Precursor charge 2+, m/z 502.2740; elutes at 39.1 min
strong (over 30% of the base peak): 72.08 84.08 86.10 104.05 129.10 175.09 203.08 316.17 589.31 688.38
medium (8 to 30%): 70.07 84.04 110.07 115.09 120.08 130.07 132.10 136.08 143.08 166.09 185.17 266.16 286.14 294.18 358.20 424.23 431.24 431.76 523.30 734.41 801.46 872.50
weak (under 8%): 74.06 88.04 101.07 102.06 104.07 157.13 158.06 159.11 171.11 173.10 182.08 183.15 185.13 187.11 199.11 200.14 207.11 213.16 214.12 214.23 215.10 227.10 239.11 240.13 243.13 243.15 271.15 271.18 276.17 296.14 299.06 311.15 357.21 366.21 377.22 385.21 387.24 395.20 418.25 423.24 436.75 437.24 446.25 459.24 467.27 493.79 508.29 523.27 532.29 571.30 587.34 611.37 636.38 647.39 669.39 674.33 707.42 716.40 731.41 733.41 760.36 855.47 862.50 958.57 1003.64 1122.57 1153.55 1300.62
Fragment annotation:
immonium V	72.08
immonium T	74.06
immonium K-NH3	84.08
immonium L/I	86.10
immonium M	104.05
immonium H	110.07
immonium F	120.08
internal AI-CO	157.13
y1	166.09
a2	175.09
internal AI	185.13
internal IV-CO	185.17
b2	203.08
internal IV	213.16
internal TH	239.11
internal HK	266.16
y2-H2O	276.17
y2	294.18
internal GTH	296.14
b3	316.17
internal VGTH	395.20
internal GTHK	424.23
y3	431.24
y8^2	436.75
y4	532.29
y5-H2O	571.30
y5	589.31
y6	688.38
y7	801.46
y8-NH3	855.47
y8	872.50
Assignment: MAIVGTHKF (confident)
Molecular formula: C46H74N12O11S
Intensity explained: 57%
Cleavages seen: 8 of 8
Residues whose order the peaks leave open: none
Likely co-fragmented peptide: AAKFKTPEL [z=2] - y1 132.10, b2 143.08, b3 271.18, y3 358.20, b4 418.25, y4 459.24, y5 587.34, b6 647.39, y6 734.41, y7 862.50

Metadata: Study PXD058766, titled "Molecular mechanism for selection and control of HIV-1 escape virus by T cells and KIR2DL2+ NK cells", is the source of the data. The study's record names Homo sapiens and Human immunodeficiency virus 1. Sample conditions: strain: CD4.221-C*12:02; material: B lymphoblastoid cells; treatment: HIV-1 NL4-3 PolV472A infection; genotype: virus Pol V472A mutant; time: 3 days post infection; extract: HLA class I peptides (W6/32 immunoprecipitation); fraction: odd fraction pool. Peptides analyzed as is, no protease digest. Acquisition was done on Q Exactive HF.